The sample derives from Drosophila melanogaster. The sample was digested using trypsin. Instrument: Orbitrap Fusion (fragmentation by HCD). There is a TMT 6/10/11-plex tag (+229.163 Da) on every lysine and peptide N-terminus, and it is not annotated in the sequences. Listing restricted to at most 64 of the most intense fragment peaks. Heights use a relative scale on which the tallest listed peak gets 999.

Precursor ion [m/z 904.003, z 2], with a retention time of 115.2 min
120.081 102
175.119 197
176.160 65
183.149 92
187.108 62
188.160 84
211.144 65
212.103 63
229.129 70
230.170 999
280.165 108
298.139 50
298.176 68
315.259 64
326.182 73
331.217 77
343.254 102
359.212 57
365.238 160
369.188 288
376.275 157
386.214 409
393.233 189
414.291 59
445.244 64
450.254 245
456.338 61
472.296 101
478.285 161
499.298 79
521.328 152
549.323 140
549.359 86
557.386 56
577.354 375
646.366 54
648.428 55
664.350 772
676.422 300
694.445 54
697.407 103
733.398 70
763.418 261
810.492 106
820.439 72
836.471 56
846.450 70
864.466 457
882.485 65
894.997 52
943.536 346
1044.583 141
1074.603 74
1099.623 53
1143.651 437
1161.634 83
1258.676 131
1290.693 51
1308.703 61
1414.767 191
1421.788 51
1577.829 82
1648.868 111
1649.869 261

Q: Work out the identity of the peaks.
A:
230.170: tag ion
664.350: b4
864.466: b6
1143.651: y11
386.214: y4
943.536: y9
369.188: y4-NH3
763.418: b5
450.254: b2
175.119: y1
1414.767: y14
393.233: b1
365.238: a1
521.328: a3
1044.583: y10
549.323: b3
1258.676: y12
280.165: VTP-H2O internal
120.081: immonium F
183.149: PL-CO internal
1161.634: b9
499.298: y5
1074.603: b8
846.450: b6-H2O
733.398: y7
298.176: VTP internal
211.144: PL internal
445.244: PLSF internal
212.103: PGG internal
1308.703: b10
836.471: a6
646.366: y6
894.997: p-H2O 2+
1290.693: b10-H2O
1421.788: b11

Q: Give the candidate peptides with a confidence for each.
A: YGVDVTPLSFIPGGR
Match confidence: secure, 99%
Also possible: none found

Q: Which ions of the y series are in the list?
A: y1, y4, y5, y6, y7, y9, y10, y11, y12 and y14.

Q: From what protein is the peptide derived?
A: Uncharacterized protein, isoform C (Dmel\CG6454, Q8IMW9), residues 1465 to 1479; number of other genes with the same peptide: 1.

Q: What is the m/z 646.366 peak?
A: At m/z 646.366 the ion is y6, which denotes the last 6 residues (FIPGGR), charge 1+.